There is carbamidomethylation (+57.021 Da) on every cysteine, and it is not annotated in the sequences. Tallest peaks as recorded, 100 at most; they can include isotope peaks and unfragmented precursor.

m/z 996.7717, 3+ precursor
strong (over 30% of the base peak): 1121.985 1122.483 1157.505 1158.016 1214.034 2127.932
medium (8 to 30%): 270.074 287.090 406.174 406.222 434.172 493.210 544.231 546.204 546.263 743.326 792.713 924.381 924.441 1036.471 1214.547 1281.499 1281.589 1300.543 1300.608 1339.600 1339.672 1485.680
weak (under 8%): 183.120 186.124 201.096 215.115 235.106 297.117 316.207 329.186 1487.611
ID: GNDFQLADGENNVEDASSEKVDYASDAK
Confidence: low
Neutral mass: 2987.293 Da
What each peak is:
- b3-NH3, 270.074
- a4, 406.174
- b4, 434.172
- y14^2, 743.326
- y21^2, 1121.985
- y21^2 iso1, 1122.483
- y22^2, 1157.505
- y22^2 iso1, 1158.016
- y23^2, 1214.034
- y12-H2O, 1281.589
- y14, 1485.680
- y20, 2127.932

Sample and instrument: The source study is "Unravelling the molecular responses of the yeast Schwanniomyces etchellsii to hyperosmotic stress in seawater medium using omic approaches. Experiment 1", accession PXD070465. Recorded for this sample: organism: Schwanniomyces etchellsii; strain: CECT 11406; material: yeast cells. Digestion: trypsin. Data were collected on TripleTOF 6600+.